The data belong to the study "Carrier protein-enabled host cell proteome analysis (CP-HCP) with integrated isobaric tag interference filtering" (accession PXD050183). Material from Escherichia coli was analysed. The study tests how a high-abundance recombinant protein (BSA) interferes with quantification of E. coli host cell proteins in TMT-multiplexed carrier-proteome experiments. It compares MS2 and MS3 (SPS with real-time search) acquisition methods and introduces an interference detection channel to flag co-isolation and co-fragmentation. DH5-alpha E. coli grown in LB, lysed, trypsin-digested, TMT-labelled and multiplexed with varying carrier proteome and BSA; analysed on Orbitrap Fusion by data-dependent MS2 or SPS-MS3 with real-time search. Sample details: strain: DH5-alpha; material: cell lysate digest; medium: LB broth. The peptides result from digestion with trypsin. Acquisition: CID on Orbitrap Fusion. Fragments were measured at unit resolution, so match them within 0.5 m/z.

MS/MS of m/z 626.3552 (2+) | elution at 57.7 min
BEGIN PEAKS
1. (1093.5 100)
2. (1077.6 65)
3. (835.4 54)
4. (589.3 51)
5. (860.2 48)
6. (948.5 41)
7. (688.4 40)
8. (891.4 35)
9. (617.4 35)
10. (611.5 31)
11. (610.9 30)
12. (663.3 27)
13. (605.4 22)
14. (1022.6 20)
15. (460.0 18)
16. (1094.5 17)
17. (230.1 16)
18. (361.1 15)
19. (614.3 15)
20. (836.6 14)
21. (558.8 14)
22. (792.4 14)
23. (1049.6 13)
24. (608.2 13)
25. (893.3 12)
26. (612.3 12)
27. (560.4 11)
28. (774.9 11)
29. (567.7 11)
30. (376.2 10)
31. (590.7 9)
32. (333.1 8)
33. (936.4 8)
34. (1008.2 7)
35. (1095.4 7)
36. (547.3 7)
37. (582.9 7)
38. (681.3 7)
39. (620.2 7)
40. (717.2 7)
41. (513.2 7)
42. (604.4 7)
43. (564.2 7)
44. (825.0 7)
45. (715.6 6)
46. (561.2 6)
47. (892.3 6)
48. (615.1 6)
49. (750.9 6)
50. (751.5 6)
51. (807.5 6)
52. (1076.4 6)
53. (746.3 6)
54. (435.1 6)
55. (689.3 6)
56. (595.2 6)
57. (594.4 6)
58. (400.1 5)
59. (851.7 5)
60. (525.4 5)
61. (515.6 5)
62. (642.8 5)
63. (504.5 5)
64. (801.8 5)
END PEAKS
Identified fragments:
ion	m/z
y4	564.2
y5	663.3
y6	792.4
y7	891.4
b1	361.1
b3	589.3
b4	688.4
b5	835.4
b6	948.5
b7	1077.6
y3-NH3	400.1
y4-NH3	547.3
a1	333.1
a5	807.5
prec-H2O 2+	617.4
b4 iso1	689.3
b5 iso1	836.6
y7 iso1	892.3
First choice: (tmt)-MVEVFLER
P(correct): 0.99
Chemical formula: C54[13C]4H95N12[15N]O15S
Precursor error: +5.0 ppm
Matched intensity: 43%
From protein: Serine hydroxymethyltransferase (glyA, Q8XA55)
Residues: 298-305
Protein's organism: Escherichia coli
Observed mass: 1250.696 Da
Stretches of unproven order: none